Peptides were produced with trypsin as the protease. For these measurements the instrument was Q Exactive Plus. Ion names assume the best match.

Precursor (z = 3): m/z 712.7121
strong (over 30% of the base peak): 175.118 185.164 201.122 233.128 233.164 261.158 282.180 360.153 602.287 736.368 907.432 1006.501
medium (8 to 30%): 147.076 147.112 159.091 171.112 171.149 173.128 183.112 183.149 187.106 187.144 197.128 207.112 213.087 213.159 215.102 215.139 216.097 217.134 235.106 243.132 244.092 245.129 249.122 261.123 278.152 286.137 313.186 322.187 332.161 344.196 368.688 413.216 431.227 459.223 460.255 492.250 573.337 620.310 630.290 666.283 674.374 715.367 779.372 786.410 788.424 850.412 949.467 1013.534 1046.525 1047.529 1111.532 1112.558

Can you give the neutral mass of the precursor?
Computed: 2135.114 Da. Method: (m/z − 1.00728) × 3.

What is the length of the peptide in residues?
22 amino acid residues.

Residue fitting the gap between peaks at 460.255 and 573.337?
The gap amounts to 113.082; the matching residue is leucine or isoleucine (L/I) at residue mass 113.084.

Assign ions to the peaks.
147.112: y1; 278.152: y2; 492.250: y4; 736.368: y6; 368.688: y6 2+; 850.412: y7; 907.432: y8; 1006.501: y9; 261.158: b2; 460.255: b5; 573.337: b6; 788.424: b9; 261.123: y2-NH3; 1013.534: b12-H2O; 233.164: a2; 216.097: internal-TGG; 313.186: internal-LAGA; 360.153: internal-PFD; 459.223: internal-PFDV

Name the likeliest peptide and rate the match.
#1 FLAGAITGGVGSVVGNPFDVMK - almost certain

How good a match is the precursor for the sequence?
The calculated m/z comes out at 712.7101, for an error of +2.8 ppm.

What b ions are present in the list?
b2, b5, b6 and b9.

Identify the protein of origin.
Uncharacterized protein (PTTT1_LOCUS16553, A0A8J9TJ69), residues 71 to 92.

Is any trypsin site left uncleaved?
No, none.